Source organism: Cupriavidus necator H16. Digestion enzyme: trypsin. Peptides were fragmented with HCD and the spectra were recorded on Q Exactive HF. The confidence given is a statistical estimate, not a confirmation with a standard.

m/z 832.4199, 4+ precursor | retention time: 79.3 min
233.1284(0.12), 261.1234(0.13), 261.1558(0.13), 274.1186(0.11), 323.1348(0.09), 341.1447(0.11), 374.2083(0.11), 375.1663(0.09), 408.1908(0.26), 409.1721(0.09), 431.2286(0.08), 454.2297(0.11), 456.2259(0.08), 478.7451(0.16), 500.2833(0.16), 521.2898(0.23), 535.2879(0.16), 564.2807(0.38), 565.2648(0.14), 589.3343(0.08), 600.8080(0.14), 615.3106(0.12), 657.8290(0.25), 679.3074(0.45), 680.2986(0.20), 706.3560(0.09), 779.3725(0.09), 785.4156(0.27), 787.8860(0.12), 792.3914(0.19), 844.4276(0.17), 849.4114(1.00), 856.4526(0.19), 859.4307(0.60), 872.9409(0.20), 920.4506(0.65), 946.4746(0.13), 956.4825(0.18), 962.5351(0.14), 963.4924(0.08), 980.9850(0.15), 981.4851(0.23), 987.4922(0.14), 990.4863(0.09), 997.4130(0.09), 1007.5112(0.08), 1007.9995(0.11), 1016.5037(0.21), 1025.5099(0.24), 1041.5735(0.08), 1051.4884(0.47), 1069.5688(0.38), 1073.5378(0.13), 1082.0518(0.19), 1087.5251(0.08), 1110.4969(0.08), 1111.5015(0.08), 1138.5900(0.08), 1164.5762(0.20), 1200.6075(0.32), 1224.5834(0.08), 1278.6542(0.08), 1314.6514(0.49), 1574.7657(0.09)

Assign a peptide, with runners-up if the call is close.
1) IETRFPDPLMNPYLGFSALLMAGLDGVM[Oxidation]NK	0.99

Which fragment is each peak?
849.4114 → y8
920.4506 → y9
859.4307 → b7
1314.6514 → b11
1051.4884 → y10
679.3074 → y6
1069.5688 → b9
564.2807 → y5
1200.6075 → b10
785.4156 → y8-CH4SO
408.1908 → y3
657.8290 → b11++
1025.5099 → b18++
981.4851 → b17-NH3++
1016.5037 → b18-H2O++
872.9409 → b15++
1164.5762 → y11
792.3914 → y7
1082.0518 → b19++
856.4526 → y9-CH4SO
956.4825 → b8
844.4276 → b14++
478.7451 → b8++
535.2879 → b9++
500.2833 → b4
980.9850 → b17-H2O++
600.8080 → b10++
987.4922 → y10-CH4SO
261.1234 → internal PY
1073.5378 → b19-NH3++
946.4746 → b16++
261.1558 → y2
787.8860 → b13++
233.1284 → internal PY-CO
615.3106 → y6-CH4SO
374.2083 → internal PYL
706.3560 → b12++
375.1663 → internal NPY
779.3725 → b13-NH3++
1574.7657 → b13
1138.5900 → b20++
456.2259 → internal PLMN
1041.5735 → a9
431.2286 → internal PYLG

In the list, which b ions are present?
b4, b7, b8, b9, b10, b11, b12, b13, b14, b15, b16, b18, b19 and b20.

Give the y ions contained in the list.
y2, y3, y5, y6, y7, y8, y9, y10 and y11.

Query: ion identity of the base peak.
m/z 849.4114 is y8: the last 8 residues (GLDGVMNK), charge 1+.